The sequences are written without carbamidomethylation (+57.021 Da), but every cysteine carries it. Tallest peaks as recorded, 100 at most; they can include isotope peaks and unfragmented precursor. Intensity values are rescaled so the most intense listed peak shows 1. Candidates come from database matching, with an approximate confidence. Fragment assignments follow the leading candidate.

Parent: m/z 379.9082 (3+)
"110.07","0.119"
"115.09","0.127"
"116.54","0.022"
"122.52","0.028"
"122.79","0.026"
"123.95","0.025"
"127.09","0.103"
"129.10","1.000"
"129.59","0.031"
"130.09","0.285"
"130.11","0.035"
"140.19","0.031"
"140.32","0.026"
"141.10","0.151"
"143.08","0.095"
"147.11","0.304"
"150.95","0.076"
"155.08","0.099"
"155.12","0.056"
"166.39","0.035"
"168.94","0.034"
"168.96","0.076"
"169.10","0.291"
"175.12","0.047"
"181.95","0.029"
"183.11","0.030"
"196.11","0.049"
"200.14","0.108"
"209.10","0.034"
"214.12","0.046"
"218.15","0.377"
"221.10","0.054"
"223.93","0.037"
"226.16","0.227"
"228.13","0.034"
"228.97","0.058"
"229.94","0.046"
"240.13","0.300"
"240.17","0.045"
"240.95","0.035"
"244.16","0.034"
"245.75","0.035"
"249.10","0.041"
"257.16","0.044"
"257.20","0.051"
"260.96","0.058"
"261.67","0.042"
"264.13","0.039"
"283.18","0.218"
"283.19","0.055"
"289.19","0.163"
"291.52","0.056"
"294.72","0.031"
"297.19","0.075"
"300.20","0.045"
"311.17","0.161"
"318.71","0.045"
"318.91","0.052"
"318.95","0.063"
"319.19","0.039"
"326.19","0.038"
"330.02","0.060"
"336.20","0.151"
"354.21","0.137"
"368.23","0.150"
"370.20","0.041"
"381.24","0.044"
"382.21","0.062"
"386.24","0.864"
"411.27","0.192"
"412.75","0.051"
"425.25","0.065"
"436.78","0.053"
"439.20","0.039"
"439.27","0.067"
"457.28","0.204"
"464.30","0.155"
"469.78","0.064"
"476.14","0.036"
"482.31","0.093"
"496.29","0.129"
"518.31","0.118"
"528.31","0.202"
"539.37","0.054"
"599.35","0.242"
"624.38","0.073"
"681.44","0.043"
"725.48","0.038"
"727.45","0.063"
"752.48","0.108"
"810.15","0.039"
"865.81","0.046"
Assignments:
* 147.11 = y(1)
* 218.15 = y(2)
* 289.19 = y(3)
* 386.24 = y(4)
* 457.28 = y(5)
* 528.31 = y(6)
* 599.35 = y(7)
* 727.45 = y(8)
* 412.75 = y(9)(2+)
* 257.20 = b(2)
* 129.10 = b(2)(2+)
* 411.27 = b(4)
* 539.37 = b(5)
* 681.44 = b(7)
* 752.48 = b(8)
* 130.09 = y(1)-NH3
* 200.14 = y(2)-H2O
* 240.17 = b(2)-NH3
* 297.19 = b(3)-NH3
* 261.67 = b(5)-NH3(2+)
* 368.23 = b(8)-NH3(2+)
* 115.09 = int. AA-CO
* 127.09 = int. GP-CO
* 141.10 = int. AP-CO
* 143.08 = int. AA
* 155.08 = int. GP
* 169.10 = int. AP
* 214.12 = int. AAA
* 226.16 = int. PK
* 240.13 = int. AAP
* 283.18 = int. KGP
* 311.17 = int. AAAP
* 354.21 = int. GPKA
* 439.27 = int. PKAAA
ID: KKGPKAAAPAAK
How sure: near certain
Modifications: none | Elemental formula: C51H92N16O13 | Theoretical neutral mass: 1136.7030 Da | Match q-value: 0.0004 | Protein: Ribosome biogenesis protein NOP53 (Y39B6A.33, Q9NEU5) | Species: Caenorhabditis elegans | Measured neutral mass: 1136.703 Da | Residues whose order the peaks leave open: none

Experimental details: Organism of origin: Caenorhabditis elegans. Sample details: strain: syp-4::ha(ie29); gfp::cosa-1(meIs8); genotype: HA-tagged SYP-4, GFP-tagged COSA-1; material: meiotic nuclei from germline; time: young adult (48 hours after L1); medium: peptone-enriched nematode growth medium with E. coli OP50; treatment: bait: anti-HA antibody (SYP-4::HA); extract: anti-HA immunoprecipitation, in-gel digestion. Peptides were generated by digestion with chymotrypsin.